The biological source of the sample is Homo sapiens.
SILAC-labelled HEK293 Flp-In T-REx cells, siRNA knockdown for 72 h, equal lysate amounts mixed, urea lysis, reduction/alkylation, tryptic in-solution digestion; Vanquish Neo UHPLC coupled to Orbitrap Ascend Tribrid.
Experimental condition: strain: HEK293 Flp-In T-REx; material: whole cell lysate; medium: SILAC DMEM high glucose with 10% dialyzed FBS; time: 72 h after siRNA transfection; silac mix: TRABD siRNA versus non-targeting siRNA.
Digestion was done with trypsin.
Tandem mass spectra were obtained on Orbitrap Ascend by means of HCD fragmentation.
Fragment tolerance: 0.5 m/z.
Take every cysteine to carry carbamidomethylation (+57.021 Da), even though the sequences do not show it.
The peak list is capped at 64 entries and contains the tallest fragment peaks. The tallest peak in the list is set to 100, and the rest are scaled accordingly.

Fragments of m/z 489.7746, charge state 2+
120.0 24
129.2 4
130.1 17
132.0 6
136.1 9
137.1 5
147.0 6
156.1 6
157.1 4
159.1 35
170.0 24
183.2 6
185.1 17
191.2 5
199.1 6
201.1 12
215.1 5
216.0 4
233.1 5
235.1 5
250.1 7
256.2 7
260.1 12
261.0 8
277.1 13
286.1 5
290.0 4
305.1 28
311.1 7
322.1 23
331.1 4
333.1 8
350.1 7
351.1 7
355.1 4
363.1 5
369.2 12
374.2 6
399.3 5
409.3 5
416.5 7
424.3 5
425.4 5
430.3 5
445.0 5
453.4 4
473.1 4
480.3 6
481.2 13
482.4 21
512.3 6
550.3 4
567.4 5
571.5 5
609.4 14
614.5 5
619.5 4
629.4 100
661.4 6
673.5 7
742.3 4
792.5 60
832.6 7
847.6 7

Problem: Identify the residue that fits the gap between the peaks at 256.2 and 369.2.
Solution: The residue matching the gap of 113.0 is leucine or isoleucine (L/I), residue mass 113.1.

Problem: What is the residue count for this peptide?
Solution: A total of 7 residues.

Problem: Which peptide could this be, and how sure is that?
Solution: WYFLLAR[Label:13C(6)15N(4)] (secure)

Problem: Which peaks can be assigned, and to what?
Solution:
mz,ion
185.1,y1
256.2,y2
369.2,y3
482.4,y4
629.4,y5
792.5,y6
350.1,b2
333.1,b2-NH3
322.1,a2
120.0,F immonium
136.1,Y immonium

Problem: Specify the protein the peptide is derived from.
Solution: Medium-chain specific acyl-CoA dehydrogenase, mitochondrial (ACADM, P11310), residues 200 to 206 (shared; other genes: 1).